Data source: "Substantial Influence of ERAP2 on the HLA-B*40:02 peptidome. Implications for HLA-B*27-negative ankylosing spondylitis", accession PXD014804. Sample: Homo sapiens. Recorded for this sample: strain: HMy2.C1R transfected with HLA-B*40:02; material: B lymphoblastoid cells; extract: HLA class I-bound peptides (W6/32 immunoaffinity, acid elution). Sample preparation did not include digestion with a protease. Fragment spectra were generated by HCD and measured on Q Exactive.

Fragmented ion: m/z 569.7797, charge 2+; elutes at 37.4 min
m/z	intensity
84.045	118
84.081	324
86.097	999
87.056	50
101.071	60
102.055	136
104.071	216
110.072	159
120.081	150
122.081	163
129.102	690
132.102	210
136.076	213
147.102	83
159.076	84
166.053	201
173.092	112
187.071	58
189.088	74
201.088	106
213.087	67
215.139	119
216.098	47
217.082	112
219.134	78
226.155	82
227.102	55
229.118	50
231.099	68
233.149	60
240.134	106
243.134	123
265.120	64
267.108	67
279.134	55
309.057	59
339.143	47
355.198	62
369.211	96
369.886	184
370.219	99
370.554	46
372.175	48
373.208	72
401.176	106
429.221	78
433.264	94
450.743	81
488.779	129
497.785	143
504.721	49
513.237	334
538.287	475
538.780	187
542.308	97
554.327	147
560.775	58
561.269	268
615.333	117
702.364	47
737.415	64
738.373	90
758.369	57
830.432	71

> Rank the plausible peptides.
REDEGRYTI
Confidence in the match: very likely

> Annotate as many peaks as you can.
immonium E-H2O (84.05), immonium L/I (86.10), immonium E (102.06), y(1) (132.10), immonium Y (136.08), y(2)-H2O (215.14), y(2) (233.15), b(6) 2+ (372.18), b(3) (401.18), prec-H2O 2+ (560.78), prec-NH3 2+ (561.27), y(6) (738.37)

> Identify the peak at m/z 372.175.
m/z 372.175 is identified as b(6) 2+, representing the first 6 residues (REDEGR), charge 2+.

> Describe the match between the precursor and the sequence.
Calc. m/z 569.7780, error +3.0 ppm.

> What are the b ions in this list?
b3 and b6.

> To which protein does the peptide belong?
Myosin-binding protein C, fast-type (MYBPC2, Q14324), residues 610 to 618.